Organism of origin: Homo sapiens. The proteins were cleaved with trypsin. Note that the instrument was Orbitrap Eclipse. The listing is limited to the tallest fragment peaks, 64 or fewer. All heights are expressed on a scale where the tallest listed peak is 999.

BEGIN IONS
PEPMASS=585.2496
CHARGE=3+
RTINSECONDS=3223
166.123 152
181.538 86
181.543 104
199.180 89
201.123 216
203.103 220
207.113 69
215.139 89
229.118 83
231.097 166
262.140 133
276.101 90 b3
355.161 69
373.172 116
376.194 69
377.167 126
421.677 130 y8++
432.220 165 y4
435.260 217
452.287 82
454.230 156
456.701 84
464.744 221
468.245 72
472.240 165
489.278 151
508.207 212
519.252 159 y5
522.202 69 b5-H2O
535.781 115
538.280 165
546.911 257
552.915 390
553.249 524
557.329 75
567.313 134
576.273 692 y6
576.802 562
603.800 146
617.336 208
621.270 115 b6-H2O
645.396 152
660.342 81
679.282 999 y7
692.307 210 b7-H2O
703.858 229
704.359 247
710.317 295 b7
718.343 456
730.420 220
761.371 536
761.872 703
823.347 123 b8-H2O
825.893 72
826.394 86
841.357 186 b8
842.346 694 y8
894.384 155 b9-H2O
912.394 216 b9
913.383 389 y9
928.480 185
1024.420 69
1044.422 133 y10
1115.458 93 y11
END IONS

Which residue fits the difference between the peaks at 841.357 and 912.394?
The gap comes to 71.037. The residue that fits is alanine (A), residue mass 71.037.

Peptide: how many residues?
Length: 17 residues.

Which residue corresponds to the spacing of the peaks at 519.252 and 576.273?
The spacing of 57.021 matches glycine (G), whose residue mass is 57.021.

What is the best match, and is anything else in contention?
SGMYTVAMAYCGSGNNK
Confidence: near certain

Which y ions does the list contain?
y4, y5, y6, y7, y8, y9, y10 and y11.

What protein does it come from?
26S proteasome non-ATPase regulatory subunit 1 (PSMD1, Q99460), residues 581 to 597.